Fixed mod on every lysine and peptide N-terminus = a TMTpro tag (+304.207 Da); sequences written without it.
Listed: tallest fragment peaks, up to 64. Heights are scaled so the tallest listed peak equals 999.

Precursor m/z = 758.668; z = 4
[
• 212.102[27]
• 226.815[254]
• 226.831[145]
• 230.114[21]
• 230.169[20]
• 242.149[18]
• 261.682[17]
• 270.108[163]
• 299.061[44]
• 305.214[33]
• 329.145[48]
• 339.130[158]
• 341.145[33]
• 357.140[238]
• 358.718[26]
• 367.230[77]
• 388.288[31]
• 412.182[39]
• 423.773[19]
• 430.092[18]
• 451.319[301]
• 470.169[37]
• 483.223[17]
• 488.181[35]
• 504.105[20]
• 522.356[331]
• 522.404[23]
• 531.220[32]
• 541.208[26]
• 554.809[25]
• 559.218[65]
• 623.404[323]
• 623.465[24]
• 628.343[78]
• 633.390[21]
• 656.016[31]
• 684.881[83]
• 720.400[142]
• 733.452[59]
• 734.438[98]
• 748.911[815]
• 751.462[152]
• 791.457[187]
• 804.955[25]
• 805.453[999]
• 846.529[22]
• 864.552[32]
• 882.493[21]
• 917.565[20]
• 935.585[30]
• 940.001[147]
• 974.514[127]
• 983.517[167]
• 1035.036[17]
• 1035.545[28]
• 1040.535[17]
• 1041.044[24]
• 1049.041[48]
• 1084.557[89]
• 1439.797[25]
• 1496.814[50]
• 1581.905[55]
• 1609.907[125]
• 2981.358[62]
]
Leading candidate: TGRPTYQFLAGIPGDSMAIQTAK
Reliability: almost certain, 99%
Alternatives: none
Calculated mass: 3030.6458 Da
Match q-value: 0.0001
Species: Bdellovibrio bacteriovorus
Neutral mass: 3030.643 Da
Stretches of unproven order: T1-P4, T5-Q7, P13-G14
Ions assigned: 451.319: y1 | 522.356: y2 | 261.682: y2^2+ | 623.404: y3 | 751.462: y4 | 864.552: y5 | 935.585: y6 | 358.718: b4^2+ | 554.809: b7^2+ | 628.343: b8^2+ | 684.881: b9^2+ | 1439.797: b10 | 720.400: b10^2+ | 1496.814: b11 | 748.911: b11^2+ | 1609.907: b12 | 805.453: b12^2+ | 882.493: b14^2+ | 940.001: b15^2+ | 983.517: b16^2+ | 1049.041: b17^2+ | 1084.557: b18^2+ | 733.452: y4-H2O | 734.438: y4-NH3 | 367.230: y4-H2O^2+ | 846.529: y5-H2O | 423.773: y5-H2O^2+ | 917.565: y6-H2O | 974.514: b16-H2O^2+ | 1040.535: b17-NH3^2+ | 1581.905: a12 | 212.102: internal QT-H2O | 230.114: internal QT | 242.149: internal IQ | 270.108: internal PGD | 357.140: internal PGDS | 488.181: internal PGDSM | 559.218: internal PGDSMA | 305.214: intact tag | 1041.044: b17-NH3^2+ iso1

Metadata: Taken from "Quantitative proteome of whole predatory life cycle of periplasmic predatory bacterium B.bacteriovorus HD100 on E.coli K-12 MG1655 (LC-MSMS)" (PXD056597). Sample source (organism): Bdellovibrio bacteriovorus HD100. Experimental condition: strain: HD100 and K-12 MG1655; material: cell pellet; genotype: wild type; medium: Ca/HEPES buffer. Enzyme: trypsin. Instrument = Orbitrap Fusion Lumos.